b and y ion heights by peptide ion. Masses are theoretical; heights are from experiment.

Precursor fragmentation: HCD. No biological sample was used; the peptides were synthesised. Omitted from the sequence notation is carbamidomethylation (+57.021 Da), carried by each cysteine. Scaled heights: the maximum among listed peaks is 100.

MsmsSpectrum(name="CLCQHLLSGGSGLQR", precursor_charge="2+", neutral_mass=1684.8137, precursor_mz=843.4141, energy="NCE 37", m_z=[1412.706, 1252.676, 1124.617, 987.558, 874.474, 812.354, 761.390, 699.270, 674.358, 617.337, 562.211, 434.153, 274.122, 175.119], rel=[12, 19, 44, 76, 100, 19, 79, 28, 30, 5, 5, 33, 36, 16], ion=["y13+", "y12+", "y11+", "y10+", "y9+", "b6+", "y8+", "b5+", "y7+", "y6+", "b4+", "b3+", "b2+", "y1+"])

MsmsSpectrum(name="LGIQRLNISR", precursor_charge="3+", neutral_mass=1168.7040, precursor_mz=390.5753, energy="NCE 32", m_z=[795.484, 602.362, 568.357, 528.817, 500.307, 489.278, 443.764, 398.245, 379.735, 375.235, 341.224, 262.151, 175.119, 171.113], rel=[2, 5, 1, 100, 18, 4, 18, 1, 3, 2, 1, 4, 13, 5], ion=["b7+", "y5+", "b5+", "y9++", "y8++", "y4+", "y7++", "b7++", "y6++", "y3+", "b6++", "y2+", "y1+", "b2+"])

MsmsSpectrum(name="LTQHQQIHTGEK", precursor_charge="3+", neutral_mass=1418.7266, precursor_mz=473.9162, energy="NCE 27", m_z=[653.829, 637.318, 603.305, 571.283, 539.275, 493.762, 434.225, 215.139, 147.113], rel=[97, 53, 52, 21, 100, 13, 23, 18, 51], ion=["y11++", "b11++", "y10++", "y5+", "y9++", "b8++", "y4+", "b2+", "y1+"])

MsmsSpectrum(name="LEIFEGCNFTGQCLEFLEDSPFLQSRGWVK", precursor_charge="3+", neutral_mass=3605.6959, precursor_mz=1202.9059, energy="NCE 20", m_z=[1682.792, 1626.250, 1552.716, 1488.194, 1459.684, 1396.620, 1379.668, 1322.647, 1304.711, 1268.562, 1249.113, 1211.540, 1198.589, 1170.078, 1110.492, 1106.049, 1026.033, 969.491, 963.424, 904.970, 860.474, 849.381, 831.436, 774.894, 732.415, 710.373, 689.350, 652.859, 632.329, 609.343, 503.286, 356.218, 246.181, 243.134, 147.113], rel=[7, 27, 38, 85, 15, 6, 45, 26, 13, 6, 60, 18, 88, 14, 25, 17, 11, 21, 13, 24, 6, 19, 21, 34, 10, 29, 16, 41, 65, 26, 35, 76, 5, 100, 9], ion=["y28++", "y27++", "y26++", "y25++", "y24++", "b12+", "y23++", "y22++", "y11+", "b11+", "y21++", "b10+", "y20++", "y19++", "b9+", "y18++", "y17++", "y16++", "b8+", "y15++", "y7+", "b7+", "y14++", "y13++", "y6+", "y12++", "b6+", "y11++", "b5+", "y10++", "b4+", "b3+", "y2+", "b2+", "y1+"])